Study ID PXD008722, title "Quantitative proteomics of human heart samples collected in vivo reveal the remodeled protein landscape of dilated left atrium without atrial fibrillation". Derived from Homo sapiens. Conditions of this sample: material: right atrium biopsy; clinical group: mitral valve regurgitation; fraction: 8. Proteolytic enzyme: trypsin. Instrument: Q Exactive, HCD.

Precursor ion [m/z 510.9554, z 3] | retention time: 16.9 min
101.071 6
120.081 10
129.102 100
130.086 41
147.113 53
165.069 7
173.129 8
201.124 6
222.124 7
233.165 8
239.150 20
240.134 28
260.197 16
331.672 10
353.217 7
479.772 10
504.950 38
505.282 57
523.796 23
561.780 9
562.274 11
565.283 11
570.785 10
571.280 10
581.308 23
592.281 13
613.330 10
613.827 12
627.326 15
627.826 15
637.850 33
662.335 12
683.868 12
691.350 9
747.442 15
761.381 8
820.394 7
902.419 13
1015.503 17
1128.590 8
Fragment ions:
101.07 a1
120.08 b2-18^2
129.10 y1-18
130.09 y1-17
147.11 y1
239.15 b2-18
240.13 b2-17
260.20 y2
353.22 b3-17
504.95 precursor-18^3
505.28 precursor-17^3
523.80 y9^2
570.79 b10-18^2
571.28 b10-17^2
581.31 y10^2
627.33 b11-18^2
627.83 b11-18^2 isotope
637.85 y11^2
683.87 b12-18^2
Candidate sequences:
  QKIDGTERETILK - 90%
Elemental formula: C65H115N19O23
Theoretical neutral mass: 1529.8413 Da
Error: +2.0 ppm
Explained intensity: 71%
Order taken from the database: Q1-K2, G5-I11